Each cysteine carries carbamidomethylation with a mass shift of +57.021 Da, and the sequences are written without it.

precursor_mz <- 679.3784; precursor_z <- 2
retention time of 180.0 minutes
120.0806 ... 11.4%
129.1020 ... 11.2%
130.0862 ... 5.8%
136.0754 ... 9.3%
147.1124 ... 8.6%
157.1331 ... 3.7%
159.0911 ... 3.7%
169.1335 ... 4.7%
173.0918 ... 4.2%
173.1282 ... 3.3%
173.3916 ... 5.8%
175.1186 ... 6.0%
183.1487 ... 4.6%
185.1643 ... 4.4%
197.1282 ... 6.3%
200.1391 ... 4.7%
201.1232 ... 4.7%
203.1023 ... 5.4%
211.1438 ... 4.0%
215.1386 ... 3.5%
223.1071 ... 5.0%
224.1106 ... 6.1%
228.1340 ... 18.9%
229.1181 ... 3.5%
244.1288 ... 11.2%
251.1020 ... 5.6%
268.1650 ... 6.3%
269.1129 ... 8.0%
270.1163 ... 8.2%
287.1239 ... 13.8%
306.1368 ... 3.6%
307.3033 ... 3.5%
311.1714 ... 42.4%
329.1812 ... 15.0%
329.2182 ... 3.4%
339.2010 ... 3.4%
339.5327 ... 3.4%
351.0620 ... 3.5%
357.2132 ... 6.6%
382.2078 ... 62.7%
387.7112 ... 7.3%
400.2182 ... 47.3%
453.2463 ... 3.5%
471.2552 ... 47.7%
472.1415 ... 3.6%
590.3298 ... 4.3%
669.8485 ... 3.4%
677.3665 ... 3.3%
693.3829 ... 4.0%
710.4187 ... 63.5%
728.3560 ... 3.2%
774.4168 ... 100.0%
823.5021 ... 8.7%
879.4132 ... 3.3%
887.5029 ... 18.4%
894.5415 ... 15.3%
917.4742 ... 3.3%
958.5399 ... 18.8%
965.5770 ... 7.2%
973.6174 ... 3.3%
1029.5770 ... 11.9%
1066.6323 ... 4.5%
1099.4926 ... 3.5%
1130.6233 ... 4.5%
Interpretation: (+43.01)-ALTAAIPLEM(+15.99)IR - 0.90
Error: -0.9 ppm
Intensity explained: 74%
Bond coverage: 7 of 11
Residues the ladder does not order: A1-L2, L8-I11
Peak identities:
120.0806 ... 11.4% [none]
129.1020 ... 11.2% [none]
130.0862 ... 5.8% [none]
136.0754 ... 9.3% [none]
147.1124 ... 8.6% [none]
157.1331 ... 3.7% [none]
159.0911 ... 3.7% [none]
169.1335 ... 4.7% [none]
173.0918 ... 4.2% [int TA]
173.1282 ... 3.3% [none]
173.3916 ... 5.8% [none]
175.1186 ... 6.0% [y(1)]
183.1487 ... 4.6% [int IP-CO]
185.1643 ... 4.4% [none]
197.1282 ... 6.3% [int LT-H2O]
200.1391 ... 4.7% [a(2)]
201.1232 ... 4.7% [none]
203.1023 ... 5.4% [none]
211.1438 ... 4.0% [int IP]
215.1386 ... 3.5% [int LT]
223.1071 ... 5.0% [none]
224.1106 ... 6.1% [none]
228.1340 ... 18.9% [b(2)]
229.1181 ... 3.5% [none]
244.1288 ... 11.2% [int TAA]
251.1020 ... 5.6% [none]
268.1650 ... 6.3% [none]
269.1129 ... 8.0% [none]
270.1163 ... 8.2% [none]
287.1239 ... 13.8% [none]
306.1368 ... 3.6% [none]
307.3033 ... 3.5% [none]
311.1714 ... 42.4% [b(3)-H2O]
329.1812 ... 15.0% [b(3)]
329.2182 ... 3.4% [none]
339.2010 ... 3.4% [none]
339.5327 ... 3.4% [none]
351.0620 ... 3.5% [none]
357.2132 ... 6.6% [int LTAA]
382.2078 ... 62.7% [b(4)-H2O]
387.7112 ... 7.3% [y(6)²⁺]
400.2182 ... 47.3% [b(4)]
453.2463 ... 3.5% [b(5)-H2O]
471.2552 ... 47.7% [b(5)]
472.1415 ... 3.6% [none]
590.3298 ... 4.3% [none]
669.8485 ... 3.4% [none]
677.3665 ... 3.3% [y(5)]
693.3829 ... 4.0% [none]
710.4187 ... 63.5% [y(6)-CH4SO]
728.3560 ... 3.2% [none]
774.4168 ... 100.0% [y(6)]
823.5021 ... 8.7% [y(7)-CH4SO]
879.4132 ... 3.3% [none]
887.5029 ... 18.4% [y(7)]
894.5415 ... 15.3% [y(8)-CH4SO]
917.4742 ... 3.3% [none]
958.5399 ... 18.8% [y(8)]
965.5770 ... 7.2% [y(9)-CH4SO]
973.6174 ... 3.3% [none]
1029.5770 ... 11.9% [y(9)]
1066.6323 ... 4.5% [none]
1099.4926 ... 3.5% [none]
1130.6233 ... 4.5% [y(10)]

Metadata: The sample: organism: human gut microbiota; material: fecal microbes (stool). Proteins were digested with trypsin. For these measurements the instrument was Orbitrap Fusion and fragmentation was done by HCD.